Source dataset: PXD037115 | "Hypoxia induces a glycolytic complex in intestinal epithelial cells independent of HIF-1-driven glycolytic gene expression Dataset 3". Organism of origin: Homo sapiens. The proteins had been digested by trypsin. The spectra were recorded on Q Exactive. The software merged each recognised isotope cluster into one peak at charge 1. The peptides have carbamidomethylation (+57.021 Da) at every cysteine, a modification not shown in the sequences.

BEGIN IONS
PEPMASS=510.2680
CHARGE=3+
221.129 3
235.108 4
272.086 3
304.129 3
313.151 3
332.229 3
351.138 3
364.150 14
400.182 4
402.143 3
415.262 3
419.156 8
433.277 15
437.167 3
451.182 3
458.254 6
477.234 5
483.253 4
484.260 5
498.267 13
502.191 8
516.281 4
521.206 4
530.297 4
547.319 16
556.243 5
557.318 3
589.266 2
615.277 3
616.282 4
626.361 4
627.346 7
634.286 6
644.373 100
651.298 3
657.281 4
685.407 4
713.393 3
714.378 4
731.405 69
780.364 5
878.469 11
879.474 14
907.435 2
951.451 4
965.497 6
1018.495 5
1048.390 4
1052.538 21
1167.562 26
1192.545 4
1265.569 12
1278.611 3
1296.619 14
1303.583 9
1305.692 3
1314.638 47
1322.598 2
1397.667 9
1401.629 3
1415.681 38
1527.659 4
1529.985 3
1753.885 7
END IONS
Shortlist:
  LTFDSSFSPNTGKK - 90%
PTMs: none
Elemental formula: C68H105N17O23
Intensity explained: 73%
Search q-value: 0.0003
Taxon: Homo sapiens
Observed mass: 1527.782 Da
Residues whose order the peaks leave open: G12-K14
Fragment matches:
235.108	SF internal
313.151	PNT internal
332.229	y3
364.150	TFD internal
400.182	SPNT internal
415.262	y4-18
433.277	y4
437.167	FDSS internal
451.182	TFDS internal
477.234	b4
483.253	y9(2+)
498.267	PNTGK internal
530.297	y5-17
547.319	y5
626.361	y6-18
627.346	y6-17
644.373	y6
651.298	b6
713.393	y7-18
714.378	y7-17
731.405	y7
878.469	y8
965.497	y9
1052.538	y10
1167.562	y11
1296.619	y12-18
1314.638	y12
1397.667	y13-18
1415.681	y13